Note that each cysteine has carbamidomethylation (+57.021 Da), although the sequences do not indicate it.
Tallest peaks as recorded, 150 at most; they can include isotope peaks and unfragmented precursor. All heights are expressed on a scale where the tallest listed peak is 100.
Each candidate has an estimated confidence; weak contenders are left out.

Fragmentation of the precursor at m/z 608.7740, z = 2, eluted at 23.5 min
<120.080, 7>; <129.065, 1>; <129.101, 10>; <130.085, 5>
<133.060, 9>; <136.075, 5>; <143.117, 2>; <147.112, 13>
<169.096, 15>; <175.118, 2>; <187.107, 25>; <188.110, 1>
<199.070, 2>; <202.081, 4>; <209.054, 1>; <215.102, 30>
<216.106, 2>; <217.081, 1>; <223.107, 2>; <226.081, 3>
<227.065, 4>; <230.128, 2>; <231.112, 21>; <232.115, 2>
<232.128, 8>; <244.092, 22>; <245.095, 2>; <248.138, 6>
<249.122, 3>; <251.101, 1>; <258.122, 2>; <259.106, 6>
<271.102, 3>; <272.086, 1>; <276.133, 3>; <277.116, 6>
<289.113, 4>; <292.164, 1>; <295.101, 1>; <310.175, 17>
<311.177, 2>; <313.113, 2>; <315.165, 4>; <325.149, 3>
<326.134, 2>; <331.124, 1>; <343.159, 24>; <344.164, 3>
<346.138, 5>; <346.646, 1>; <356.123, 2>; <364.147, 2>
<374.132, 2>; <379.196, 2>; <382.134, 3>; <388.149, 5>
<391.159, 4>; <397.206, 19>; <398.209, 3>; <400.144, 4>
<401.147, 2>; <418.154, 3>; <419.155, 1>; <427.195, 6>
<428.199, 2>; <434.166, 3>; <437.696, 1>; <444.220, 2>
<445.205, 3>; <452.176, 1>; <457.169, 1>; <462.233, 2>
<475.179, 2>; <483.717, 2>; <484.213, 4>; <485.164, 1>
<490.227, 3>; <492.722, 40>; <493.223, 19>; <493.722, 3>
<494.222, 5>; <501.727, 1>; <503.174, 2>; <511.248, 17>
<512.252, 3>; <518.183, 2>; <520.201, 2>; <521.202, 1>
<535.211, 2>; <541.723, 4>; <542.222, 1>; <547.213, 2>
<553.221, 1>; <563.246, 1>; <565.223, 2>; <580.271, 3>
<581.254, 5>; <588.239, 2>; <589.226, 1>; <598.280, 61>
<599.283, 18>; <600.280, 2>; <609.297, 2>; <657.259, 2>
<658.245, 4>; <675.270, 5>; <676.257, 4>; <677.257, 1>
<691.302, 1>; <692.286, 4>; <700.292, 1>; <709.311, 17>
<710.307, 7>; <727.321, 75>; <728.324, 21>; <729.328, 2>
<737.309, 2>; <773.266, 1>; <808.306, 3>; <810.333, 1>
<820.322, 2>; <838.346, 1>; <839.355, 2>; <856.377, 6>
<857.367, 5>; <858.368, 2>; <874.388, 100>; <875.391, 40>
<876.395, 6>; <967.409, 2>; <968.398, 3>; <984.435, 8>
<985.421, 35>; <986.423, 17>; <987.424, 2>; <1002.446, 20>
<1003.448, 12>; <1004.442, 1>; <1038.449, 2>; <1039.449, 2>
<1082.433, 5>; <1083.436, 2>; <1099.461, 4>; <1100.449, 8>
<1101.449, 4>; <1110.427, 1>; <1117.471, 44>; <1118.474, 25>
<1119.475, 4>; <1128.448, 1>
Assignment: VDQFESNSYK
Chance of being right: 0.99
Could also be: nothing close
Modified residues: none
Formula: C53H77N13O20
Monoisotopic mass: 1215.5408 Da
Protein match: Gamma-glutamylcyclotransferase AIG2-like domain-containing protein (Fjoh_4897, A5FA74)
Residues: 78-87
Order taken from the database: none
Ions assigned:
imm. F	120.080
y1-H2O	129.101
y1-NH3	130.085
imm. Y	136.075
y1	147.112
a2	187.107
a2 M+1	188.110
int(ES-H2O)	199.070
int(SN)	202.081
b2	215.102
b2 M+1	216.106
int(ES)	217.081
int(SY-CO)	223.107
int(DQ)	244.092
int(DQ) M+1	245.095
int(QF-CO)	248.138
int(FE-CO)	249.122
int(SY)	251.101
int(FE-H2O)	259.106
int(SNS-H2O)	271.102
int(QF)	276.133
int(FE)	277.116
int(SNS)	289.113
y2-H2O	292.164
y2	310.175
y2 M+1	311.177
int(ESN-H2O)	313.113
a3	315.165
b3-H2O	325.149
b3-NH3	326.134
int(ESN)	331.124
b3	343.159
b3 M+1	344.164
int(FES-H2O)	346.138
int(FES)	364.147
y3-H2O	379.196
int(DQF)	391.159
y3	397.206
y3 M+1	398.209
int(ESNS)	418.154
int(ESNS) M+1	419.155
y7++	437.696
int(SNSY)	452.176
a4	462.233
b4	490.227
y8-H2O++	492.722
y8-H2O++ M+1	493.223
y8-H2O++ M+2	493.722
y8++	501.727
y4	511.248
y4 M+1	512.252
int(DQFE)	520.201
int(DQFE) M+1	521.202
y5-H2O	580.271
y5-NH3	581.254
y5	598.280
y5 M+1	599.283
y6-H2O	709.311
y6	727.321
y6 M+1	728.324
y6 M+2	729.328
y7-H2O	856.377
y7-NH3	857.367
y7-NH3 M+1	858.368
y7	874.388
y7 M+1	875.391
y7 M+2	876.395
y8-H2O	984.435
y8-NH3	985.421
y8-NH3 M+1	986.423
y8-NH3 M+2	987.424
y8	1002.446
y8 M+1	1003.448
y9-H2O	1099.461
y9-NH3	1100.449
y9-NH3 M+1	1101.449
y9	1117.471
y9 M+1	1118.474
y9 M+2	1119.475

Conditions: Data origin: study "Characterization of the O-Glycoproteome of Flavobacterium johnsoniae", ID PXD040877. The specimen is from Flavobacterium johnsoniae UW101. Experimental condition: strain: UW101; material: soluble fraction; extract: SDS-PAGE gel bands, trypsin digest. The enzyme used for digestion was trypsin. MS used: Orbitrap Fusion Lumos.